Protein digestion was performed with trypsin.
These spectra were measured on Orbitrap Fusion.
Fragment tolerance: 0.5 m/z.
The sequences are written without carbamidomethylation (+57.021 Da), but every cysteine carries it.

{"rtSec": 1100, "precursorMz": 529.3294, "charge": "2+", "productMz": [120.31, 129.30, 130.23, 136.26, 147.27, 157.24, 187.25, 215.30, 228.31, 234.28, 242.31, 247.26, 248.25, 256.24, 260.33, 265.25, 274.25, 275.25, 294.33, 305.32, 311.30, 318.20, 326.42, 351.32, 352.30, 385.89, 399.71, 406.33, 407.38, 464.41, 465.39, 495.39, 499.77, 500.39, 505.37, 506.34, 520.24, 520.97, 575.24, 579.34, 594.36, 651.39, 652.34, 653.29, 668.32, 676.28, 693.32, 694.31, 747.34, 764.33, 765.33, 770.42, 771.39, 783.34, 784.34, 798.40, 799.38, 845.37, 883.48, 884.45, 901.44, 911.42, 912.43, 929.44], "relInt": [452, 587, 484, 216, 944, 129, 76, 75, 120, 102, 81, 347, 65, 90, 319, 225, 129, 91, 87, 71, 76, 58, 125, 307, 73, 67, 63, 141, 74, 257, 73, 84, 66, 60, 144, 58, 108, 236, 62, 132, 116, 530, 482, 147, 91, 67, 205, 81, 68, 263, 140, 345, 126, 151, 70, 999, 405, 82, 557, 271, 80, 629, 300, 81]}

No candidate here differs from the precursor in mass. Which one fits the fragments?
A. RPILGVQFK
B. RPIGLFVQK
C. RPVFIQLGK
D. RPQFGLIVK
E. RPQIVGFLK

E; RPQIVGFLK. The b and y ions that match come to 6 for A, 6 for B, 4 for C, 6 for D and 14 for E.

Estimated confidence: confident, 99%
Peak identities:
  147.27 y1 +K
  260.33 y2 +L
  464.41 y4 +GF
  901.44 y8
  495.39 b4
  594.36 b5 +V
  651.39 b6 +G
  326.42 b6++
  798.40 b7 +F
  911.42 b8 +L
  242.31 y2-H2O
  129.30 a1 or y1-H2O
  520.24 prec-H2O++
  120.31 imm. F
  465.39 y4 isotope
  799.38 b7 isotope
  912.43 b8 isotope